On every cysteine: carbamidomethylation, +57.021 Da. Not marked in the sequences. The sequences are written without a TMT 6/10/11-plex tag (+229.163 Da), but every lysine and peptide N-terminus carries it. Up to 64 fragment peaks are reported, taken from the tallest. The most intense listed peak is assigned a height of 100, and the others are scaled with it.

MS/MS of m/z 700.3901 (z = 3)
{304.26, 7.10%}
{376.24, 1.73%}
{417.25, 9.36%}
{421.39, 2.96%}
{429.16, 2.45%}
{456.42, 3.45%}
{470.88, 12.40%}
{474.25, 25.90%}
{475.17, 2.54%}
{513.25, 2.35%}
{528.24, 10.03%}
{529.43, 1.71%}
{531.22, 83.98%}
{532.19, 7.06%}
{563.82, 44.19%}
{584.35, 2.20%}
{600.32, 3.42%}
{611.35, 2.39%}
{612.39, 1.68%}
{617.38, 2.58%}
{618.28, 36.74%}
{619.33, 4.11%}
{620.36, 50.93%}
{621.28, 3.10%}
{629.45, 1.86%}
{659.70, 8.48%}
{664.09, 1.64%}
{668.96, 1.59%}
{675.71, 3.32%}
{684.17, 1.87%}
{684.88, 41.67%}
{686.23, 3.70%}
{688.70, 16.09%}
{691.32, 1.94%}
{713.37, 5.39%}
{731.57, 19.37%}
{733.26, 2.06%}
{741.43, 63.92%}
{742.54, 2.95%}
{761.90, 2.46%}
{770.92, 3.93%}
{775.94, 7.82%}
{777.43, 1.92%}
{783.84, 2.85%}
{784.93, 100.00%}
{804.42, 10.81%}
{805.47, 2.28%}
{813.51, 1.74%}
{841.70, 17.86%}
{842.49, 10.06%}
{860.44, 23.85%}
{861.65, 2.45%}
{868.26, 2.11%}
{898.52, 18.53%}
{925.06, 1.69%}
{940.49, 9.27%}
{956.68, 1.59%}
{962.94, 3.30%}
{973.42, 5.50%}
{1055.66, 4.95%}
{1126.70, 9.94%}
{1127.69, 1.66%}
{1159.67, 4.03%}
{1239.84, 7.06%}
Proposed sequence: LLQEAGVDAIELSGGIER, 0.99
Modifications: only the fixed ones; Chemical formula: C88[13C]4H156N23[15N]O31; Monoisotopic mass: 2098.1473 Da; Share of listed intensity explained: 86%; Precursor neutral mass: 2098.148 Da; Residues the ladder does not order: L1-L2, E4-G6, E17-R18
Matched peaks:
{304.26, 7.10%} (y2)
{376.24, 1.73%} (n/a)
{417.25, 9.36%} (y3)
{421.39, 2.96%} (n/a)
{429.16, 2.45%} (n/a)
{456.42, 3.45%} (b2)
{470.88, 12.40%} (b7(2+))
{474.25, 25.90%} (y4)
{475.17, 2.54%} (y4 iso1)
{513.25, 2.35%} (y5-H2O)
{528.24, 10.03%} (b8(2+))
{529.43, 1.71%} (n/a)
{531.22, 83.98%} (y5)
{532.19, 7.06%} (y5 iso1)
{563.82, 44.19%} (b9(2+))
{584.35, 2.20%} (b3)
{600.32, 3.42%} (y6-H2O)
{611.35, 2.39%} (b10-H2O(2+))
{612.39, 1.68%} (n/a)
{617.38, 2.58%} (n/a)
{618.28, 36.74%} (y6)
{619.33, 4.11%} (y6 iso1)
{620.36, 50.93%} (b10(2+))
{621.28, 3.10%} (n/a)
{629.45, 1.86%} (n/a)
{659.70, 8.48%} (n/a)
{664.09, 1.64%} (n/a)
{668.96, 1.59%} (n/a)
{675.71, 3.32%} (n/a)
{684.17, 1.87%} (n/a)
{684.88, 41.67%} (b11(2+))
{686.23, 3.70%} (n/a)
{688.70, 16.09%} (n/a)
{691.32, 1.94%} (n/a)
{713.37, 5.39%} (n/a)
{731.57, 19.37%} (y7)
{733.26, 2.06%} (n/a)
{741.43, 63.92%} (b12(2+))
{742.54, 2.95%} (n/a)
{761.90, 2.46%} (n/a)
{770.92, 3.93%} (n/a)
{775.94, 7.82%} (b13-H2O(2+))
{777.43, 1.92%} (n/a)
{783.84, 2.85%} (n/a)
{784.93, 100.00%} (b13(2+))
{804.42, 10.81%} (b14-H2O(2+))
{805.47, 2.28%} (n/a)
{813.51, 1.74%} (n/a)
{841.70, 17.86%} (b6)
{842.49, 10.06%} (n/a)
{860.44, 23.85%} (y8)
{861.65, 2.45%} (n/a)
{868.26, 2.11%} (n/a)
{898.52, 18.53%} (b16(2+))
{925.06, 1.69%} (n/a)
{940.49, 9.27%} (b7)
{956.68, 1.59%} (n/a)
{962.94, 3.30%} (n/a)
{973.42, 5.50%} (y9)
{1055.66, 4.95%} (b8)
{1126.70, 9.94%} (b9)
{1127.69, 1.66%} (b9 iso1)
{1159.67, 4.03%} (y11)
{1239.84, 7.06%} (b10)

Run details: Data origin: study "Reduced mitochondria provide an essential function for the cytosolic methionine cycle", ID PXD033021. The origin of the sample is Paratrimastix pyriformis. The sample: material: cells; tmt channels: differential centrifugation subcellular fractions (LOPIT). Proteolysis: trypsin. Peptides were fragmented with CID and the spectra were recorded on Orbitrap Fusion. Fragment tolerance: 0.5 m/z.